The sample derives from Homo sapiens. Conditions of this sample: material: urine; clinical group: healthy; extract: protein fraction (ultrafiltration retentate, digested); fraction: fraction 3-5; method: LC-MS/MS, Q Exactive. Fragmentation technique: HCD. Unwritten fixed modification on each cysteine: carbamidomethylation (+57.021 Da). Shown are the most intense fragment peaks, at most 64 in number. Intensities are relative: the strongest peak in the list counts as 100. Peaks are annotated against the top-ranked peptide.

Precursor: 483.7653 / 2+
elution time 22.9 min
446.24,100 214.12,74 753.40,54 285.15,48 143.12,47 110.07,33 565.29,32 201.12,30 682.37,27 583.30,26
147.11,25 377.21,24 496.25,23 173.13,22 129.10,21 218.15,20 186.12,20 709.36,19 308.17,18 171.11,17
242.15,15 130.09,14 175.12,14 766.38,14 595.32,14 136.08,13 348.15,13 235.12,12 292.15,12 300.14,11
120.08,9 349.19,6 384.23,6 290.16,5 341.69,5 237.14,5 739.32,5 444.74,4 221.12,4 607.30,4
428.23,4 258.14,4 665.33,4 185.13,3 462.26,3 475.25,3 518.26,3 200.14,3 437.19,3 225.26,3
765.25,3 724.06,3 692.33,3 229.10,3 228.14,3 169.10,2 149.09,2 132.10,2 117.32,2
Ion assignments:
147.11 → y(1) +K
218.15 → y(2) +A
349.19 → y(3) +M
446.24 → y(4) +P
583.30 → y(5) +H
292.15 → y(5)^2
682.37 → y(6) +V
341.69 → y(6)^2
753.40 → y(7) +A
377.21 → y(7)^2
214.12 → b(2) +(carb)-GI
285.15 → b(3) +A
384.23 → b(4) +V
129.10 → y(1)-18
130.09 → y(1)-17
200.14 → y(2)-18
201.12 → y(2)-17
428.23 → y(4)-18
186.12 → a(2)
475.25 → precursor-17^2
143.12 → int(AV-28)
171.11 → int(AV)
185.13 → int(IA)
229.10 → int(PM)
235.12 → int(HP)
237.14 → int(VH)
300.14 → int(PMA)
308.17 → int(AVH)
437.19 → int(HPMA)
110.07 → H immonium
Peptide candidates:
1) (carb)-GIAVHPMAK, 99%
Chemical formula: C42H71N13O11S; Theoretical neutral mass: 965.5117 Da; Precursor error: +4.5 ppm; Share of listed intensity explained: 73%; From protein: Pro-epidermal growth factor (EGF, P01133); Species: Homo sapiens; Neutral mass: 965.516 Da; Residues the ladder does not order: G1-I2